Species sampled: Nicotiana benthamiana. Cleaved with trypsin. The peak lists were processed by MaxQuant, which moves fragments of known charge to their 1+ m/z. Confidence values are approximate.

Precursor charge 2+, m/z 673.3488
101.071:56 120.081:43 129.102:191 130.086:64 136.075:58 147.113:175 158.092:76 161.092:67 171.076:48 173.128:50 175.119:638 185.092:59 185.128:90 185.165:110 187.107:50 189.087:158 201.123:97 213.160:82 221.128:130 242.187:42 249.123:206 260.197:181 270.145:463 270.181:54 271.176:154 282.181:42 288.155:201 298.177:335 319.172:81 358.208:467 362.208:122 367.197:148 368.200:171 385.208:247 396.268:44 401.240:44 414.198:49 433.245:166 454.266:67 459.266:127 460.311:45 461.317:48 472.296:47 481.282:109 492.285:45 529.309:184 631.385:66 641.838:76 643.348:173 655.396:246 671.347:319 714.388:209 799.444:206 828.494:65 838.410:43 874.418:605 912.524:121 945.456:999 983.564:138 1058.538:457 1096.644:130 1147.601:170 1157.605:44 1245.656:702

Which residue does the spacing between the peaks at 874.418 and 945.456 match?
Gap of 71.038 observed, consistent with residue mass 71.037 for alanine (A).

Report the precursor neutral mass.
First m/z − 1.00728, then × 2: 1344.683 Da.

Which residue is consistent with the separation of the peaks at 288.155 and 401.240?
The interval measures 113.085 and matches leucine or isoleucine (L/I), residue mass 113.084.

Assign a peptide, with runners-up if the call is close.
TSVLAC[Carbamidomethyl]ANPIGSR
Match probability: 0.99

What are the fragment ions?
175.119  y1
319.172  y3
529.309  y5
643.348  y6
714.388  y7
874.418  y8
945.456  y9
1058.538  y10
1157.605  y11
189.087  b2
288.155  b3
401.240  b4
158.092  y1-NH3
171.076  b2-H2O
270.145  b3-H2O
454.266  b5-H2O
161.092  a2
185.128  int(LA)
185.165  int(VL-CO)
187.107  int(SV)
213.160  int(VL)

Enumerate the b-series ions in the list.
b2, b3 and b4.